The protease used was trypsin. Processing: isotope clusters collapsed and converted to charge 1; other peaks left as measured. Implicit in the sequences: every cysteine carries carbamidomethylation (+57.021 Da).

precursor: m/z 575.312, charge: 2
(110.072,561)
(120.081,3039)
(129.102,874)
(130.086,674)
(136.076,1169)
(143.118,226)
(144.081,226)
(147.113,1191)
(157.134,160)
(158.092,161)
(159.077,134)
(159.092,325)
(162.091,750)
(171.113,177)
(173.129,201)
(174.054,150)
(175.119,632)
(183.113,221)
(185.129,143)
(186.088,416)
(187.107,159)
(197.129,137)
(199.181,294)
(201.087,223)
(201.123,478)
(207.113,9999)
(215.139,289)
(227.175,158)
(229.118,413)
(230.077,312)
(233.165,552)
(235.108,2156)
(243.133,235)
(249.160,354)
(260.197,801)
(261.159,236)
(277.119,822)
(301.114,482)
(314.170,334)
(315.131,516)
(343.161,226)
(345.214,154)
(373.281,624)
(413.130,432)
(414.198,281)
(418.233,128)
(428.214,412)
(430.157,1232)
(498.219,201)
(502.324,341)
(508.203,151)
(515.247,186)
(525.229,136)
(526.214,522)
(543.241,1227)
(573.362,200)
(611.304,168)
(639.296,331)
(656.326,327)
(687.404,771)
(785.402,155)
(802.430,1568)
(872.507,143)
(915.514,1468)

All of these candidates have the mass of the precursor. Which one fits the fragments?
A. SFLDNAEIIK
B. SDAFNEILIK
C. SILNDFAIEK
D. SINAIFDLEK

The answer is SFLDNAEIIK, option A. Looking at matched b and y ions, we get 9 for A, 3 for B, 2 for C and 3 for D.

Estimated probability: 99%
Peak identities:
147.113,y(1)
260.197,y(2)
373.281,y(3)
502.324,y(4)
573.362,y(5)
687.404,y(6)
802.430,y(7)
915.514,y(8)
235.108,b(2)
129.102,y(1)-H2O
130.086,y(1)-NH3
785.402,y(7)-NH3
207.113,a(2)
158.092,int. NA-CO
186.088,int. NA
199.181,int. II-CO
201.087,int. AE
201.123,int. LD-CO
215.139,int. EI-CO
227.175,int. II
229.118,int. LD
230.077,int. DN
233.165,int. FL-CO
243.133,int. EI
261.159,int. FL
301.114,int. DNA
314.170,int. AEI
315.131,int. NAE
343.161,int. LDN
414.198,int. LDNA
428.214,int. NAEI
430.157,int. DNAE
120.081,imm. F